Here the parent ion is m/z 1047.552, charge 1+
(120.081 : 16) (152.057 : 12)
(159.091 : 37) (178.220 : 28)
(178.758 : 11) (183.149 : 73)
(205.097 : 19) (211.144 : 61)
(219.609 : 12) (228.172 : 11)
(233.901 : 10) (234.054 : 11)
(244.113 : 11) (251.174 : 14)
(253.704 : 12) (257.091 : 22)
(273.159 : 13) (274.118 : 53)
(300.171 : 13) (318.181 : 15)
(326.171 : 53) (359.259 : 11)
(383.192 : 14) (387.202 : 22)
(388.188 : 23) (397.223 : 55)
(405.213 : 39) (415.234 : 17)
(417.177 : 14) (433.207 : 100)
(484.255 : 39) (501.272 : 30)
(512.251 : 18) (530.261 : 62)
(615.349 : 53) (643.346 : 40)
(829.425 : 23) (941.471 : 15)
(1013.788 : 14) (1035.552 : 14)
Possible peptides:
#1 FGIDPIWSL	99%
Calculated monoisotopic mass: 1046.5437 Da | From protein: V-type proton ATPase 116 kDa subunit a 3 (TCIRG1, Q13488) | Position in protein: 514-522 | Protein's organism: Homo sapiens | Measured neutral mass: 1046.545 Da
Labelled peaks: y3 405.213, y5 615.349, b2 205.097, b3 318.181, b4 433.207, b5 530.261, b6 643.346, b7 829.425, y3-H2O 387.202, b5-H2O 512.251, IDP internal 326.171, GIDP internal 383.192, PIW internal 397.223, PIWS internal 484.255, imm(F) 120.081, imm(W) 159.091

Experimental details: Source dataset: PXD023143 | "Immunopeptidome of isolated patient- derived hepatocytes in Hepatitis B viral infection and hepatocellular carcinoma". Source species: Homo sapiens. Recorded for this sample: extract: HLA-I bound peptides (immunoprecipitation). There was no protease digestion in this experiment. The measurements used Orbitrap Fusion Lumos as the mass spectrometer and HCD for fragmentation.